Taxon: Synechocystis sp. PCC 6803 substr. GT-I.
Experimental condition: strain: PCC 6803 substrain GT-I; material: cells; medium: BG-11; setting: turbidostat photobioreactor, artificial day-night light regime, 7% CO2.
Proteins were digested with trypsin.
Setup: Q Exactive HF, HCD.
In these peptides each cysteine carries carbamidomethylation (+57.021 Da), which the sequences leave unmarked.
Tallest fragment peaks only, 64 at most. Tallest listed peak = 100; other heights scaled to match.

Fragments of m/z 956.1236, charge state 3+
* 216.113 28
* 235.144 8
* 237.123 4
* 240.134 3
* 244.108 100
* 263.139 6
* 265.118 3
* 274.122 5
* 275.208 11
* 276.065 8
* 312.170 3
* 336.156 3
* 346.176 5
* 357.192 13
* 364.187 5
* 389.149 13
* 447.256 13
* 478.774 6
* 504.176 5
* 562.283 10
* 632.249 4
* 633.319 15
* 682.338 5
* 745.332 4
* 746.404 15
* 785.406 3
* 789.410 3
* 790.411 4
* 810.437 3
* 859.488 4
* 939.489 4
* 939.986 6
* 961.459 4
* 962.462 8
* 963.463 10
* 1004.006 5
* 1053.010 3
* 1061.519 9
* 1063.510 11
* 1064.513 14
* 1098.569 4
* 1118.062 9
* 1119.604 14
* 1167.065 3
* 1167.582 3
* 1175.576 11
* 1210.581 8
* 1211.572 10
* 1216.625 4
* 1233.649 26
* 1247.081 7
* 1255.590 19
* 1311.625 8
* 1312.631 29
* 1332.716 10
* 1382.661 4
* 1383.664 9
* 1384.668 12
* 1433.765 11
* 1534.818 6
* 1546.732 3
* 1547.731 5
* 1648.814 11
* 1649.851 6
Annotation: 275.21 = y2 | 447.26 = y4 | 562.28 = y5 | 633.32 = y6 | 746.40 = y7 | 859.49 = y8 | 478.77 = y9++ | 1119.60 = y10 | 1233.65 = y11 | 1332.72 = y12 | 1433.77 = y13 | 1534.82 = y14 | 939.49 = y17++ | 1004.01 = y18++ | 1061.52 = y19++ | 1118.06 = y20++ | 1175.58 = y21++ | 1255.59 = y22++ | 244.11 = b2 | 357.19 = b3 | 632.25 = b5 | 745.33 = b6 | 1216.63 = y11-NH3 | 1053.01 = y19-NH3++ | 1167.07 = y21-NH3++ | 1247.08 = y22-NH3++ | 216.11 = a2 | 274.12 = internal IC | 276.07 = internal CD | 389.15 = internal ICD | 504.18 = internal CDID | 939.99 = y17++ isotope
Candidate peptides:
  GWICDIDETQNTTVNYPILADGDKK, 0.99
Modified residues: only the fixed ones
Elemental formula: C124H192N32O44S
Calculated monoisotopic mass: 2865.3491 Da
Precursor mass error: -0.0 ppm
Backbone bonds with an ion: 19 of 24
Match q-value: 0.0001
Protein match: Rehydrin (slr1198, P73348)
Location: 79-103
Organism: Synechocystis sp.
Neutral mass: 2865.349 Da
Residues the ladder does not order: G1-W2, T9-N11, G22-D23